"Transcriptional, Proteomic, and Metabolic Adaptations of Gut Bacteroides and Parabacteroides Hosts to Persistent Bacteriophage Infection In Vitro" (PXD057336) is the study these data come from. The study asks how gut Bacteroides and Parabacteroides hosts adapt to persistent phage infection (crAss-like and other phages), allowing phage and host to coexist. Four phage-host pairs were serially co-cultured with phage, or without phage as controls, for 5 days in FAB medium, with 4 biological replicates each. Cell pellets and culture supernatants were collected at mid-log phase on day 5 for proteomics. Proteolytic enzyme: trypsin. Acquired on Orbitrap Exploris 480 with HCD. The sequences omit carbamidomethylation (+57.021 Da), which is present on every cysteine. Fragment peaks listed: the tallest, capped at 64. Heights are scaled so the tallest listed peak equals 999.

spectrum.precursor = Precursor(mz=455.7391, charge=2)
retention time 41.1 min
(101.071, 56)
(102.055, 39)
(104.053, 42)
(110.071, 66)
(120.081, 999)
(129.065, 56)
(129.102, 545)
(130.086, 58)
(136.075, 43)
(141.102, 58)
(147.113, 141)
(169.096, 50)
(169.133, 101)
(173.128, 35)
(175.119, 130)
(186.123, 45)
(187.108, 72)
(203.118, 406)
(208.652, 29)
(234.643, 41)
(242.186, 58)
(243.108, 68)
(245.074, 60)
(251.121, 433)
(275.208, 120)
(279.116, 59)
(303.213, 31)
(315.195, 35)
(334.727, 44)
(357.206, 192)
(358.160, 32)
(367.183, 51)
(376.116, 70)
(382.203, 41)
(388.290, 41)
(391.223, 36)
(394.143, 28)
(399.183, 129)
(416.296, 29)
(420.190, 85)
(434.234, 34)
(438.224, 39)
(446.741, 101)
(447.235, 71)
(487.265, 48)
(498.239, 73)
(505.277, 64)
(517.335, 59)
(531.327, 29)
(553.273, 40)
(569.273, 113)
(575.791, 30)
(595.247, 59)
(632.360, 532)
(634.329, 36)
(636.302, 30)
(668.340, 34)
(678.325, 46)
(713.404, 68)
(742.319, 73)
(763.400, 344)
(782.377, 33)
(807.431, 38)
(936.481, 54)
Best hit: FMDEIKK (prob. 99%)
Modifications: none
Molecular formula: C41H67N9O12S
Calculated mass: 909.4630 Da
Error: +0.7 ppm
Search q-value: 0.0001
Marked peaks:
  102.055 imm(E)
  104.053 imm(M)
  120.081 imm(F)
  129.102 y1-18
  130.086 y1-17
  147.113 y1
  242.186 internal-IK
  245.074 internal-DE
  251.121 a2
  275.208 y2
  279.116 b2
  358.160 internal-DEI
  376.116 internal-MDE
  382.203 y6^2
  388.290 y3
  394.143 b3
  517.335 y4
  632.360 y5
  763.400 y6
Another precursor seems to contribute: GANVAGFM(+15.99)K/2 at m/z 455.72, with b2 129.065, b3 243.108, y4 498.239, y5 569.273, y6 668.340